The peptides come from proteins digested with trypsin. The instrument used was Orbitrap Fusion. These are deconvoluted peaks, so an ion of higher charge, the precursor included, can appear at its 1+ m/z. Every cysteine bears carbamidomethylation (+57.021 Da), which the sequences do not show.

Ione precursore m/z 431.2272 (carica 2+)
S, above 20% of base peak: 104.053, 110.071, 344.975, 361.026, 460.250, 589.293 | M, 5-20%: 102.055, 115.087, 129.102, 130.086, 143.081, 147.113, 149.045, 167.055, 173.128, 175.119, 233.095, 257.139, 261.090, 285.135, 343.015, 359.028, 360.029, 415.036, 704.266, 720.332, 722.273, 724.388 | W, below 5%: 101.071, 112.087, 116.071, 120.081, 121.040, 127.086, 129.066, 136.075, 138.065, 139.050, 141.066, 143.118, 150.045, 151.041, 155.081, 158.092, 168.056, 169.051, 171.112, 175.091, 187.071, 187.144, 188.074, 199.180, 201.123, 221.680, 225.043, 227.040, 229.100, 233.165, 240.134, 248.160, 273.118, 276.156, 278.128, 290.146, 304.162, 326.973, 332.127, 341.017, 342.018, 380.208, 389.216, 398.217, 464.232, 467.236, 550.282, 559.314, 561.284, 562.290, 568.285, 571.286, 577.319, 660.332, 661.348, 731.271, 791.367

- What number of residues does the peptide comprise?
  It contains 7 residues.

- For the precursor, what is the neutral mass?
  860.440 Da [(m/z − 1.00728) × 2].

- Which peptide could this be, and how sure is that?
  1. HFLSTEK	almost certain, 99%

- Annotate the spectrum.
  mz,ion
102.055,imm E
110.071,imm H
120.081,imm F
129.102,y1-H2O
130.086,y1-NH3
147.113,y1
257.139,a2
276.156,y2
285.135,b2
380.208,b3-H2O
398.217,b3
464.232,y4
467.236,b4-H2O
559.314,y5-H2O
568.285,b5-H2O
577.319,y5
724.388,y6

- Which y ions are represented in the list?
  y1, y2, y4, y5 and y6.

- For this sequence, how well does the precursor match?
  Taking 431.2269 as the calculated m/z, the error equals +0.7 ppm.